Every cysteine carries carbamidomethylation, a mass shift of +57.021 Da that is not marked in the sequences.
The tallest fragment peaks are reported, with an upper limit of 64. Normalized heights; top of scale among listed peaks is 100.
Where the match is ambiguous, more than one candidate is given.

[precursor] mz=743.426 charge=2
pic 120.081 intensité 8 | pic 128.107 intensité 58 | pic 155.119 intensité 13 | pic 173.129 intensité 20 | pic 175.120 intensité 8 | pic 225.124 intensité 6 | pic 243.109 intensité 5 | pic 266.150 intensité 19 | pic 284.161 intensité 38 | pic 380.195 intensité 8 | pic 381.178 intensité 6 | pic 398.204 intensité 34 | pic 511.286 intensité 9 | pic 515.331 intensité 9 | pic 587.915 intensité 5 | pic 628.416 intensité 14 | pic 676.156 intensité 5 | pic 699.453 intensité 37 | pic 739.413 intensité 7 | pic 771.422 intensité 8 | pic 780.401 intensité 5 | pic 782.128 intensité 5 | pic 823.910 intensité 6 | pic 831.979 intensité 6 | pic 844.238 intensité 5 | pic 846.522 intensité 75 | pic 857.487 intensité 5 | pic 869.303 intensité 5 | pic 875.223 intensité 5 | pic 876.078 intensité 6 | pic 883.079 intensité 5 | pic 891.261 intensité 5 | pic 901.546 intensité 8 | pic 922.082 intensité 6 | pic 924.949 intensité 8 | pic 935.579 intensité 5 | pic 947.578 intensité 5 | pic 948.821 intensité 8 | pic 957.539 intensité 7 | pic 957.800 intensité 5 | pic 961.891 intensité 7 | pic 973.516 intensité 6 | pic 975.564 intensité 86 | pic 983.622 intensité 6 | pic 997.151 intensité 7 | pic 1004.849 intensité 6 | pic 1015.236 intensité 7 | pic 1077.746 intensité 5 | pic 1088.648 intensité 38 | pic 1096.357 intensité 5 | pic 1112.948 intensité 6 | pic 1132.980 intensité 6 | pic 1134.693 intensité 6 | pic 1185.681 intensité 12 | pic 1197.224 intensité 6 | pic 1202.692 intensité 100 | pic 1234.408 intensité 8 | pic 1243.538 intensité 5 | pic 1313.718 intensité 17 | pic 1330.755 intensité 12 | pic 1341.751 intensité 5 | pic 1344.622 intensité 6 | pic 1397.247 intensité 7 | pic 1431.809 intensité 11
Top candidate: (ac)-LQNLEFALNLLR (confidence 0.99)
Monoisotopic mass: 1484.8351 Da
Share of listed intensity explained: 66%
Backbone bonds with an ion: 9 of 11
Species: Homo sapiens
Neutral mass: 1484.837 Da
Peaks accounted for:
pic 120.081 intensité 8 immonium F | pic 128.107 intensité 58 a1+ | pic 155.119 intensité 13 ? | pic 173.129 intensité 20 ? | pic 175.120 intensité 8 y1+ | pic 225.124 intensité 6 ? | pic 243.109 intensité 5 internal QN | pic 266.150 intensité 19 b2-H2O+ | pic 284.161 intensité 38 b2+ | pic 380.195 intensité 8 b3-H2O+ | pic 381.178 intensité 6 b3-NH3+ | pic 398.204 intensité 34 b3+ | pic 511.286 intensité 9 b4+ | pic 515.331 intensité 9 y4+ | pic 587.915 intensité 5 ? | pic 628.416 intensité 14 y5+ | pic 676.156 intensité 5 ? | pic 699.453 intensité 37 y6+ | pic 739.413 intensité 7 ? | pic 771.422 intensité 8 ? | pic 780.401 intensité 5 ? | pic 782.128 intensité 5 ? | pic 823.910 intensité 6 ? | pic 831.979 intensité 6 ? | pic 844.238 intensité 5 ? | pic 846.522 intensité 75 y7+ | pic 857.487 intensité 5 ? | pic 869.303 intensité 5 ? | pic 875.223 intensité 5 ? | pic 876.078 intensité 6 ? | pic 883.079 intensité 5 ? | pic 891.261 intensité 5 ? | pic 901.546 intensité 8 ? | pic 922.082 intensité 6 ? | pic 924.949 intensité 8 ? | pic 935.579 intensité 5 ? | pic 947.578 intensité 5 ? | pic 948.821 intensité 8 ? | pic 957.539 intensité 7 ? | pic 957.800 intensité 5 ? | pic 961.891 intensité 7 ? | pic 973.516 intensité 6 ? | pic 975.564 intensité 86 y8+ | pic 983.622 intensité 6 ? | pic 997.151 intensité 7 ? | pic 1004.849 intensité 6 ? | pic 1015.236 intensité 7 ? | pic 1077.746 intensité 5 ? | pic 1088.648 intensité 38 y9+ | pic 1096.357 intensité 5 ? | pic 1112.948 intensité 6 ? | pic 1132.980 intensité 6 ? | pic 1134.693 intensité 6 ? | pic 1185.681 intensité 12 ? | pic 1197.224 intensité 6 ? | pic 1202.692 intensité 100 y10+ | pic 1234.408 intensité 8 ? | pic 1243.538 intensité 5 ? | pic 1313.718 intensité 17 y11-NH3+ | pic 1330.755 intensité 12 y11+ | pic 1341.751 intensité 5 ? | pic 1344.622 intensité 6 ? | pic 1397.247 intensité 7 ? | pic 1431.809 intensité 11 ?

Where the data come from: Sample: Homo sapiens. The digesting enzyme was trypsin. How were the ions fragmented? By HCD.